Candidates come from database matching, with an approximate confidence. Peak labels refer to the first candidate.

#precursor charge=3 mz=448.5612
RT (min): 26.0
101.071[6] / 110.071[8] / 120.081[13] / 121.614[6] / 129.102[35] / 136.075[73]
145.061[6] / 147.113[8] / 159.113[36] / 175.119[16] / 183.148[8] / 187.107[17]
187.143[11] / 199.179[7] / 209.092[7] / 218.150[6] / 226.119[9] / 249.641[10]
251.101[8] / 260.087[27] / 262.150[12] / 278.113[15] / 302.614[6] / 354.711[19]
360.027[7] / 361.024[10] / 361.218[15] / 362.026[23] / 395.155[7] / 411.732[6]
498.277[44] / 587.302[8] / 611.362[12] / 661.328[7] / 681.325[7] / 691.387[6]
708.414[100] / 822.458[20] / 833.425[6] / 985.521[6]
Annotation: y1 +R 175.119 | y2 +S 262.150 | y3 +V 361.218 | y4 +H 498.277 | y4^2 249.641 | y5 +I 611.362 | y6 +P 708.414 | y6^2 354.711 | y7 +N 822.458 | y7^2 411.732 | y8 +Y 985.521 | b2 +VS 187.107 | y6-NH3 691.387 | b3-H2O 226.119 | a2 159.113 | internal SG 145.061 | internal SGD 260.087 | internal YN 278.113 | immonium H 110.071 | immonium Y 136.075
Best candidate: VSGDYNPIHVSR
How sure: very high
Elemental formula: C58H90N18O19 | Precursor error: -0.9 ppm | Bond coverage: 9 of 11 | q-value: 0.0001 | Species: Aspergillus brasiliensis | Observed mass: 1342.662 Da

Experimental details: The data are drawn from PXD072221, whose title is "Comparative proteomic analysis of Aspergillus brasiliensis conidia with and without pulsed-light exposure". The sample was taken from Aspergillus brasiliensis CBS 101740. Experimental condition: strain: CBS 101740; material: conidia; treatment: pulsed light; dose: 1.24 J/cm2. Proteolysis: trypsin. Analysis was carried out on Q Exactive HF.